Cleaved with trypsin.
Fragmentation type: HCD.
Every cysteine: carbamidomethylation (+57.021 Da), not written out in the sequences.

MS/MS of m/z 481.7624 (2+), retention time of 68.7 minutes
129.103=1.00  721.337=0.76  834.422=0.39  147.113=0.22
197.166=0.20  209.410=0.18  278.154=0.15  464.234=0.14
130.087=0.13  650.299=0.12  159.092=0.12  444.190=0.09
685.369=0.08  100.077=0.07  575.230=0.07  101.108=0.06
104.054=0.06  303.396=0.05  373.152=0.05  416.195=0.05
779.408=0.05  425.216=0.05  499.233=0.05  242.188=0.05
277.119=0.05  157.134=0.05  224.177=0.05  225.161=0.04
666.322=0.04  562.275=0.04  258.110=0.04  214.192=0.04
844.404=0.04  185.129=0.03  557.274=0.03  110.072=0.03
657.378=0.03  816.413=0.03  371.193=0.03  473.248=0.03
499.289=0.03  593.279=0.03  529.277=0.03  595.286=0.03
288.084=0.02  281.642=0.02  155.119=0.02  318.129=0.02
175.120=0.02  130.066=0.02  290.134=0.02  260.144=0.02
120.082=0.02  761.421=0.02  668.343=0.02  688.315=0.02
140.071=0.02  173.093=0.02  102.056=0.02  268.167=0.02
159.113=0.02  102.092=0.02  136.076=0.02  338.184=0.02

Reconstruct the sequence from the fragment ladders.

Given a precursor m/z of 481.7624 and a charge of 2+, the neutral mass equals 961.510 Da.

y series | from C-terminus | start H2O + H+ (19.018):
y1 147.113: +128.095 = K
y2 278.154: +131.041 = M
y3 464.234: +186.080 = W
y4 593.279: +129.045 = E
y5 650.299: +57.020 = G
y6 721.337: +71.038 = A
y7 834.422: +113.085 = L/I
Going from the last y ion to the whole peptide (MH+): 128.10 = K

b ions read from the N-terminal end; the starting point is a proton (1.007):
b2 242.188: +241.181 = a gap that may be K + L/I (this step gives no order)
b 499.289: +257.101 = a gap that may be A + W, or C(+57.02) + P, or E + Q (this step gives no order)
b 685.369: +186.080 = W
b 816.413: +131.044 = M
The last b ion falls 128.09 short of MH+ minus water, which corresponds to K

Spectrum assigned to KIAGEWMK (calc. 961.506 Da). Note that the steps do not separate L from I.

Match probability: 99%
Labelled peaks: [(101.11, "a1"), (102.06, "imm E"), (104.05, "imm M"), (129.10, "y1-H2O"), (130.09, "y1-NH3"), (147.11, "y1"), (157.13, "internal IA-CO"), (159.09, "imm W"), (185.13, "internal IA"), (214.19, "a2"), (224.18, "b2-H2O"), (225.16, "b2-NH3"), (242.19, "b2"), (258.11, "internal AGE"), (260.14, "y2-H2O"), (278.15, "y2"), (290.13, "internal WM-CO"), (318.13, "internal WM"), (371.19, "internal IAGE"), (373.15, "internal GEW"), (444.19, "internal AGEW"), (464.23, "y3"), (473.25, "precursor-NH3^2"), (499.29, "b5"), (593.28, "y4"), (650.30, "y5"), (657.38, "a6"), (668.34, "b6-NH3"), (685.37, "b6"), (721.34, "y6"), (816.41, "b7"), (834.42, "y7")]